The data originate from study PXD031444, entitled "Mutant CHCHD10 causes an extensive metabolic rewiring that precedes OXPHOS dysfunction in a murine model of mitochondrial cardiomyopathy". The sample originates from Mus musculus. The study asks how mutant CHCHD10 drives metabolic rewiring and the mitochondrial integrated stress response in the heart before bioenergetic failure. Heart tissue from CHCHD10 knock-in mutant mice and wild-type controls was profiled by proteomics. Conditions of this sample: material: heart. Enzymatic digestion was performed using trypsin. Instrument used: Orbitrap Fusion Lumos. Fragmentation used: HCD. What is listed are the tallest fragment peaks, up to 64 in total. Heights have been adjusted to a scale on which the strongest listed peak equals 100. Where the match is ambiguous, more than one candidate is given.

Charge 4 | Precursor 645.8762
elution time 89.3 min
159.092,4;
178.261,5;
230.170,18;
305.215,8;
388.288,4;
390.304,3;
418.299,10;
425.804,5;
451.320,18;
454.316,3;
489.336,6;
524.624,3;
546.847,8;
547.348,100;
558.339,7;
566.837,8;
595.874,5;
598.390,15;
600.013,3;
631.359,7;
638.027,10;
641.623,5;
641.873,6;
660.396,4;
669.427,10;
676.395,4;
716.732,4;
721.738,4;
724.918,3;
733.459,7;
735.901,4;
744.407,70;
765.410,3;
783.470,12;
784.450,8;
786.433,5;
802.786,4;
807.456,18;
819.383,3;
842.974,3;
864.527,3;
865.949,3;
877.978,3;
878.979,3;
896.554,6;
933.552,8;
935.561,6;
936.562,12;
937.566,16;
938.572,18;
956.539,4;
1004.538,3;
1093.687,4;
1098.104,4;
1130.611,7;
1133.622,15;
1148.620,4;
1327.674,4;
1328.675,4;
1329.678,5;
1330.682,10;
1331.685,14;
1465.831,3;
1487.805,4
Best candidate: unknown